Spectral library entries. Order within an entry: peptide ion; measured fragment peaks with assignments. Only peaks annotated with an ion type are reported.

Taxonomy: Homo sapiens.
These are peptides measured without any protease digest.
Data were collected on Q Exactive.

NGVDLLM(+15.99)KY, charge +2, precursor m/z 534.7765
136.076 (27) (imm(Y))
144.077 (14) (a2)
172.072 (54) (b2)
182.081 (23) (y1)
201.124 (5) (internal DL-CO)
229.117 (7) (internal DL)
243.146 (6) (a3)
253.129 (5) (b3-H2O)
254.114 (15) (b3-NH3)
261.127 (10) (internal LM(+15.99))
271.140 (40) (b3)
276.137 (28) (internal M(+15.99)K)
310.176 (34) (y2)
342.202 (20) (internal DLL)
368.156 (4) (b4-H2O)
369.140 (8) (b4-NH3)
386.169 (9) (b4)
389.221 (9) (internal LM(+15.99)K)
393.213 (6) (y3-CH4SO)
457.211 (43) (y3)
489.240 (18) (internal DLLM(+15.99))
506.296 (5) (y4-CH4SO)
570.295 (41) (y4)
619.381 (10) (y5-CH4SO)
683.379 (31) (y5)
734.408 (47) (y6-CH4SO)
780.398 (6) (y6-H2O)
798.406 (100) (y6)
833.475 (10) (y7-CH4SO)
890.498 (8) (y8-CH4SO)
897.470 (16) (y7)
954.499 (20) (y8)
Confidence: confident

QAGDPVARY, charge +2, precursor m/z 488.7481
136.076 (19) (imm(Y))
169.133 (4) (internal PV-CO)
182.093 (3) (b2-H2O)
183.077 (4) (b2-NH3)
197.128 (2) (internal PV)
239.114 (2) (b3-H2O)
354.141 (15) (b4-H2O)
355.127 (2) (b4-NH3)
409.219 (10) (y3)
424.263 (2) (internal PVAR)
508.289 (6) (y4)
588.317 (3) (y5-NH3)
605.341 (100) (y5)
777.390 (18) (y7)
795.410 (6) (b8)
848.422 (7) (y8)
Confidence: confident

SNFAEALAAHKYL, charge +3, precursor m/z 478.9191
120.081 (100) (imm(F))
132.102 (11) (y1)
136.076 (35) (imm(Y))
157.134 (14) (internal AL-CO)
174.087 (16) (a2)
185.055 (23) (b2-NH3)
185.129 (10) (internal AL)
191.118 (32) (internal FA-CO)
201.087 (39) (internal AE)
209.104 (13) (internal AH)
219.113 (24) (internal FA)
266.161 (32) (internal HK)
272.124 (27) (internal AEA)
280.141 (8) (internal AAH)
295.165 (21) (y2)
330.145 (8) (internal FAE-H2O)
332.124 (15) (b3-NH3)
337.198 (11) (internal AHK)
348.156 (19) (internal FAE)
393.223 (9) (internal LAAH)
403.161 (88) (b4-NH3)
408.238 (34) (y7²⁺)
419.193 (10) (internal FAEA)
423.260 (24) (y3)
500.265 (15) (internal AHKY)
560.320 (43) (y4)
631.357 (43) (y5)
702.394 (74) (y6)
815.477 (46) (y7)
886.510 (61) (y8)
997.550 (38) (y9-H2O)
1015.559 (51) (y9)
1086.591 (35) (y10)
1233.664 (21) (y11)
Confidence: confident

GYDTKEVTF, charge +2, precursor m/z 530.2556
120.081 (84) (imm(F))
136.076 (100) (imm(Y))
166.087 (69) (y1)
193.097 (86) (a2)
221.093 (11) (b2)
267.134 (15) (y2)
437.167 (10) (b4)
458.262 (11) (internal TKEV)
474.218 (19) (internal DTKE)
694.308 (17) (b6)
793.372 (17) (b7)
839.414 (20) (y7)
876.420 (11) (b8-H2O)
894.415 (11) (b8)
Confidence: confident

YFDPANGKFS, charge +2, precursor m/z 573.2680
136.076 (93) (imm(Y))
169.097 (3) (internal PA)
185.093 (3) (internal DP-CO)
186.124 (5) (internal GK)
213.087 (3) (internal DP)
235.108 (2) (y2-H2O)
253.118 (7) (y2)
263.104 (10) (internal FD)
283.144 (99) (a2)
284.123 (2) (internal DPA)
300.167 (6) (internal NGK)
311.139 (18) (b2)
340.161 (6) (internal PANG)
381.215 (4) (y3)
398.167 (6) (a3)
426.165 (16) (b3)
438.234 (9) (y4)
447.236 (3) (internal NGKF)
468.257 (23) (internal PANGK)
552.279 (12) (y5)
615.326 (17) (internal PANGKF)
623.318 (9) (y6)
702.356 (7) (y7-H2O)
703.344 (7) (y7-NH3)
720.367 (100) (y7)
817.381 (4) (y8-H2O)
818.365 (4) (y8-NH3)
835.394 (25) (y8)
982.466 (8) (y9)
Confidence: confident